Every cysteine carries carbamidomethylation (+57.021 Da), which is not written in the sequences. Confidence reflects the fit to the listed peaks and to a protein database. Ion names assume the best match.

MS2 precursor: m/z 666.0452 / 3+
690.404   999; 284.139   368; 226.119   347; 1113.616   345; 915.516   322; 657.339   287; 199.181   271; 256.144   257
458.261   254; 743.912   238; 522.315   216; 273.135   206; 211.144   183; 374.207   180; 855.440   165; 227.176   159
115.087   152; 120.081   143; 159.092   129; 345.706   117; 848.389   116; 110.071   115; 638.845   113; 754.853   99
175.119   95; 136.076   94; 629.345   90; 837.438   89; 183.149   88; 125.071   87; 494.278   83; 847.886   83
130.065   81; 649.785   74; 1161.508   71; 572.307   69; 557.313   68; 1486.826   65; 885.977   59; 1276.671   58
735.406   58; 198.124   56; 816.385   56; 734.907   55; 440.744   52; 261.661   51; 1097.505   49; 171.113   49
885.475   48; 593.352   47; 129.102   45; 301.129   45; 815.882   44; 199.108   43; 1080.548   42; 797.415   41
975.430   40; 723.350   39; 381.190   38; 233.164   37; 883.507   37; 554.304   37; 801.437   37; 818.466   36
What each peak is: 175.119 y1; 522.315 y4; 261.661 y4++; 593.352 y5; 690.404 y6; 345.706 y6++; 818.466 y7; 915.516 y8; 458.261 y8++; 1113.616 y10; 557.313 y10++; 1276.671 y11; 638.845 y11++; 1486.826 y13; 743.912 y13++; 885.475 y15++; 227.176 b2; 883.507 b7; 801.437 y7-NH3; 734.907 y13-H2O++; 735.406 y13-NH3++; 199.181 a2; 171.113 internal-PT-CO; 183.149 internal-LP-CO; 198.124 internal-PQ-CO; 199.108 internal-PT; 211.144 internal-LP; 226.119 internal-PQ; 256.144 internal-PW-CO; 284.139 internal-PW; 374.207 internal-PLY; 381.190 internal-PWP; 494.278 internal-LPWP; 572.307 internal-PLYPT; 657.339 internal-PWPLY; 110.071 imm H; 136.076 imm Y; 159.092 imm W; 885.977 y15++ isotope
Match: ILPWPLYPTPQPAPLHR
Assignment confidence: 99%
Mods: none | Molecular formula: C98H146N24O21 | Mass error: +2.2 ppm | Bonds covered: 10 of 16 | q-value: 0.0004 | Species: Scophthalmus maximus | Neutral mass: 1995.114 Da | Cleavage: one end was not made by the enzyme | Stretches of unproven order: P3-W4, P5-L6, P8-T9, P14-H16

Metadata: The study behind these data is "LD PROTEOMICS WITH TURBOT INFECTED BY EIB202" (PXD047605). organism=Scophthalmus maximus. Recorded for this sample: material: liver lipid droplets; time: 48 hours post-injection; treatment: PBS injection (control). The digestion used trypsin. The mass spectrometer used was Q Exactive HF, with HCD as the fragmentation method.